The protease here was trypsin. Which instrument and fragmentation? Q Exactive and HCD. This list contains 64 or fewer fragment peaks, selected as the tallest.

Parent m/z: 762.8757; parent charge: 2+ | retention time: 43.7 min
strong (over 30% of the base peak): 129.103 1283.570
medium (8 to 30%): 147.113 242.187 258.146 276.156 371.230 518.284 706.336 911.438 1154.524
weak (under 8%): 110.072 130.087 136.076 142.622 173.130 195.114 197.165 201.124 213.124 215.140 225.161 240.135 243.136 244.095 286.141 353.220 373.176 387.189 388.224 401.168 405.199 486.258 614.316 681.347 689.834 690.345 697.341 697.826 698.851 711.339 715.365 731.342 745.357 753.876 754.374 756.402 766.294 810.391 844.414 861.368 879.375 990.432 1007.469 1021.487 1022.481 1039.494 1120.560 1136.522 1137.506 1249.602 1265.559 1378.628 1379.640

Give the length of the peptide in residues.
12 residues.

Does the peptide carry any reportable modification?
Nope.

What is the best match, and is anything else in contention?
LKEDQTEYLEEK
Match probability: 0.90

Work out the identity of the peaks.
129.103 y1-H2O | 130.087 y1-NH3 | 136.076 imm(Y) | 147.113 y1 | 215.140 int(LE-CO) | 225.161 b2-NH3 | 242.187 b2 | 243.136 int(LE) | 244.095 int(DQ) | 258.146 y2-H2O | 276.156 y2 | 353.220 b3-H2O | 371.230 b3 | 373.176 int(KED) | 387.189 y3-H2O | 405.199 y3 | 486.258 b4 | 518.284 y4 | 614.316 b5 | 681.347 y5 | 697.826 y11-NH3++ | 706.336 y11++ | 715.365 b6 | 753.876 precursor-H2O++ | 754.374 precursor-H2O++ M+1 | 810.391 y6 | 844.414 b7 | 911.438 y7 | 1007.469 b8 | 1021.487 y8-H2O | 1039.494 y8 | 1120.560 b9 | 1136.522 y9-H2O | 1137.506 y9-NH3 | 1154.524 y9 | 1249.602 b10 | 1265.559 y10-H2O | 1283.570 y10

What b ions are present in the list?
b2, b3, b4, b5, b6, b7, b8, b9 and b10.